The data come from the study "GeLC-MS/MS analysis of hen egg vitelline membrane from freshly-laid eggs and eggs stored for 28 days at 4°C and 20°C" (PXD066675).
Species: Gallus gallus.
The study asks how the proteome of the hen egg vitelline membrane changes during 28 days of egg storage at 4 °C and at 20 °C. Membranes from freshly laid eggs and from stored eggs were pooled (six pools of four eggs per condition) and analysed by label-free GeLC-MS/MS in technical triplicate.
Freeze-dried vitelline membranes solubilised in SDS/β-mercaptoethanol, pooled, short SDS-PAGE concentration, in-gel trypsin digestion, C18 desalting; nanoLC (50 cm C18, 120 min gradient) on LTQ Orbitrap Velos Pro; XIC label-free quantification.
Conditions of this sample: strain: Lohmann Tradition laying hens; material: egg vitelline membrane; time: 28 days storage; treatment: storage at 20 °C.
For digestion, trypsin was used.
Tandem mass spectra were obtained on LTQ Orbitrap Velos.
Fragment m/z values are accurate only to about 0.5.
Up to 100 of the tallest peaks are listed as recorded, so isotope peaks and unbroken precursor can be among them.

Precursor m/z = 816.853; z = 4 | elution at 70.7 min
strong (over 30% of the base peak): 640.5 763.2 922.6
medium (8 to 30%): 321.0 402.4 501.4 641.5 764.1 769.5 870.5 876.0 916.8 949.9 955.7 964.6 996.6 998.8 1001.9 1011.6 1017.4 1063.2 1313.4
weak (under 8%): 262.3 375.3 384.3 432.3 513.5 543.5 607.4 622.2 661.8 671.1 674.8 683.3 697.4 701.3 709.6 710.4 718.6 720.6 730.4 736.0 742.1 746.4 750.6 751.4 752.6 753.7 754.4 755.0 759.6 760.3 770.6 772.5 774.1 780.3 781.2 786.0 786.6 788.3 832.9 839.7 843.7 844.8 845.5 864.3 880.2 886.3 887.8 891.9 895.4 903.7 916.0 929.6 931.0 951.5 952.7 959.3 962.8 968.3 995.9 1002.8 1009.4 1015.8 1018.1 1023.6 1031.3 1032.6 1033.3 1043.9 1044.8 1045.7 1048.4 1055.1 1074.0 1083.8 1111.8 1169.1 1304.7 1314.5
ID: NTWVPVEGSRDVC(+57.02)NC(+57.02)C(+57.02)ETGNC(+57.02)EPPALSR
P(correct): 99%
Next best: none found
PTMs: carbamidomethylation on C13, carbamidomethylation on C15, carbamidomethylation on C16 and carbamidomethylation on C21
Explained intensity: 24%
Protein match: Zona pellucida sperm-binding protein 3 (ZP3, P79762)
Organism: Gallus gallus
Neutral mass: 3263.383 Da
Stretches of unproven order: N1-T2, P5-V6, E7-N20, P24-A25, S27-R28
Assignments:
- y2, 262.3
- y3, 375.3
- y5, 543.5
- y6, 640.5
- y6(2+), 321.0
- y7, 769.5
- y8, 929.6
- y26(3+), 1017.4
- b3, 402.4
- b4, 501.4
- b6, 697.4
- b22(2+), 1313.4
- b3-H2O, 384.3
- y6 iso1, 641.5
- y7 iso1, 770.6